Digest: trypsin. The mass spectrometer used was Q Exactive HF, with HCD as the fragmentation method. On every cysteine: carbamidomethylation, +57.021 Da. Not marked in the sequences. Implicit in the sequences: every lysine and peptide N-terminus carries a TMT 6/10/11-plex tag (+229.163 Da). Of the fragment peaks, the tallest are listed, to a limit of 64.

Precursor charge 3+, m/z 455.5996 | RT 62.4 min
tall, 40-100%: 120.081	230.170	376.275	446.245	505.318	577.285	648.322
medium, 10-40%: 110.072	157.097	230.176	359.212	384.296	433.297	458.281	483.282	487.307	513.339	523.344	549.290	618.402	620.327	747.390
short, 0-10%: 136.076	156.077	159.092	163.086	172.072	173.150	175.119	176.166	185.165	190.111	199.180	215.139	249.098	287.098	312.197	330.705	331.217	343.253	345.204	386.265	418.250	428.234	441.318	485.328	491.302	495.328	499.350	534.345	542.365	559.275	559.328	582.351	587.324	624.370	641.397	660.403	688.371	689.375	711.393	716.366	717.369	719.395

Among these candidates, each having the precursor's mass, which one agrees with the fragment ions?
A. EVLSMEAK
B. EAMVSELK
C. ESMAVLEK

ESMAVLEK, choice C. b and y ions with a match: 3 for A, 4 for B and 8 for C.

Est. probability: 99%
Fragment annotation:
whole tag 230.170
a1 331.217
b1 359.212
y1 376.275
a2 418.250
b2-H2O 428.234
b2 446.245
y2-H2O 487.307
y2 505.318
a3 549.290
b3-H2O 559.275
b3 577.285
y3 618.402
a4 620.327
b4 648.322
a5 719.395
b5 747.390